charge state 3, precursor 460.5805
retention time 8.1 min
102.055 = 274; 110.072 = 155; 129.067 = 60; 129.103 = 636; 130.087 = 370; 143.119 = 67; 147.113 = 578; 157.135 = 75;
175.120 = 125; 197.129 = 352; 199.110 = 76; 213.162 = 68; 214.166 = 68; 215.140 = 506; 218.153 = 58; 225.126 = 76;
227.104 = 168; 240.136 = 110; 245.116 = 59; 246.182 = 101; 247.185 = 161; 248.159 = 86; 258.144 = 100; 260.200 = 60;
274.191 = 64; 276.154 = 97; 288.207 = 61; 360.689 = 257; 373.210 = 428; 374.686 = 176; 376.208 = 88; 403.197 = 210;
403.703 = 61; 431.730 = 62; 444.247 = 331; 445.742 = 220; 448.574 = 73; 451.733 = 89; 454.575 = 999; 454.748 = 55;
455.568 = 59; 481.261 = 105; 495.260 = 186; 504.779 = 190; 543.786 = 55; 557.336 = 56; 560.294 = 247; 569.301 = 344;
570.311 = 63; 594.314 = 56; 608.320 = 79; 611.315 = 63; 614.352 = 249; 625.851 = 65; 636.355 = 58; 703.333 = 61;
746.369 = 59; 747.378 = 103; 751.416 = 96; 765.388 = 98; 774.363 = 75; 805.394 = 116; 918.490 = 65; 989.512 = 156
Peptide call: EIEKEHGIAPEK, high
Mods: none
Molecular formula: C60H98N16O21
Share of listed intensity explained: 68%
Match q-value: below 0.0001
Protein: Response regulator (DVU_1427, Q72C57)
Protein positions: 72-83
Peak labels:
| m/z | ion |
|---|---|
| 147.113 | y1 |
| 276.154 | y2 |
| 373.210 | y3 |
| 444.247 | y4 |
| 557.336 | y5 |
| 614.352 | y6 |
| 751.416 | y7 |
| 376.208 | y7++ |
| 504.779 | y9++ |
| 569.301 | y10++ |
| 129.103 | y1-H2O |
| 130.087 | y1-NH3 |
| 258.144 | y2-H2O |
| 431.730 | y8-H2O++ |
| 560.294 | y10-H2O++ |
| 225.126 | b2-H2O |
| 374.686 | b6-H2O++ |
| 805.394 | b7-H2O |
| 403.197 | b7-H2O++ |
| 989.512 | b9-H2O |
| 495.260 | b9-H2O++ |
| 543.786 | b10-H2O++ |
| 102.055 | a1 |
| 215.140 | a2 |
| 454.575 | precursor-H2O+++ |
| 199.110 | int(PE-CO) |
| 227.104 | int(PE) |
| 110.072 | Imm-H |

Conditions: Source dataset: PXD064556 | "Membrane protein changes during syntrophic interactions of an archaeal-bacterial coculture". Organisms in this study: Nitratidesulfovibrio vulgaris str. Hildenborough and Methanococcus maripaludis S2. Recorded for this sample: material: whole cells; medium: CCMA medium, anaerobic, 37 °C; time: stationary phase. The enzyme used for digestion was trypsin. Spectra from Orbitrap Exploris 480, fragmentation method HCD.